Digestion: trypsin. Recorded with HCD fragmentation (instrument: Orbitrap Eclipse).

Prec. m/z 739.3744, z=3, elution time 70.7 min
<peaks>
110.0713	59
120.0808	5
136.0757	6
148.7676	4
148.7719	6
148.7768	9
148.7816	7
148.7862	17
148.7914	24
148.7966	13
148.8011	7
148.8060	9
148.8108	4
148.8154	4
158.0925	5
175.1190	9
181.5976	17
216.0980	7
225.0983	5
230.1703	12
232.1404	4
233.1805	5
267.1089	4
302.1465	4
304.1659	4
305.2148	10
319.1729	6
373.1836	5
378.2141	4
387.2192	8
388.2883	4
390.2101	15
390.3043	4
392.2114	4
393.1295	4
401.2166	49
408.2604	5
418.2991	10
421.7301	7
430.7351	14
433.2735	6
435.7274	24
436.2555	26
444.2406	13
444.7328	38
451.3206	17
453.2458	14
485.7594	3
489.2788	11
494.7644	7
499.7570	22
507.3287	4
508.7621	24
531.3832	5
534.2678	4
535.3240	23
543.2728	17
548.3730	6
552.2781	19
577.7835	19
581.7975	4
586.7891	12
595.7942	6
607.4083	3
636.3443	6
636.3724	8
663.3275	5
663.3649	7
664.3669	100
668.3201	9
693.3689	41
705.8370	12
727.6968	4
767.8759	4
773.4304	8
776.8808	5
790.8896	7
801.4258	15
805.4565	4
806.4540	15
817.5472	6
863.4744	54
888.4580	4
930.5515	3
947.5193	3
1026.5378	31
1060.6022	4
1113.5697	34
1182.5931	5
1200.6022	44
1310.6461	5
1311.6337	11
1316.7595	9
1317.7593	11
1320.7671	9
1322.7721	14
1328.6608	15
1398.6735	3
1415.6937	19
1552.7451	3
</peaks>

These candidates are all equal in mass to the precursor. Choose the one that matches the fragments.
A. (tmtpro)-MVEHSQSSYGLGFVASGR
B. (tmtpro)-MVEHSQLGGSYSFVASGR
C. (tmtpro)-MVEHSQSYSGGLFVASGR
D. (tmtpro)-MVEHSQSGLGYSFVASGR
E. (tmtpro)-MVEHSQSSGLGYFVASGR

Answer: A
Looking at matched b and y ions, we get 28 for A, 20 for B, 25 for C, 22 for D and 24 for E.

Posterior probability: 99%
Assignments:
imm(H)	110.0713
imm(F)	120.0808
imm(Y)	136.0757
y1-NH3	158.0925
y1	175.1190
internal SQ	216.0980
internal HS	225.0983
y2	232.1404
internal EH	267.1089
y3-NH3	302.1465
internal GFV	304.1659
whole tag	305.2148
y3	319.1729
y4-NH3	373.1836
y4	390.2101
b4-H2O^2+	392.2114
b4^2+	401.2166
a1	408.2604
b5-H2O^2+	435.7274
b1	436.2555
b5^2+	444.7328
y5	489.2788
b6-H2O^2+	499.7570
a2	507.3287
b6^2+	508.7621
b2	535.3240
b7-H2O^2+	543.2728
b7^2+	552.2781
b8-H2O^2+	586.7891
b8^2+	595.7942
y6	636.3443
a3	636.3724
b3	664.3669
b9-H2O^2+	668.3201
y7	693.3689
b10^2+	705.8370
y15-H2O^2+	767.8759
a4	773.4304
y15^2+	776.8808
b12^2+	790.8896
b4	801.4258
y8	806.4540
y9	863.4744
b5	888.4580
y10	1026.5378
y11	1113.5697
y12-H2O	1182.5931
y12	1200.6022
y13-H2O	1310.6461
y13-NH3	1311.6337
y13	1328.6608
y14-NH3	1398.6735
y14	1415.6937
y15	1552.7451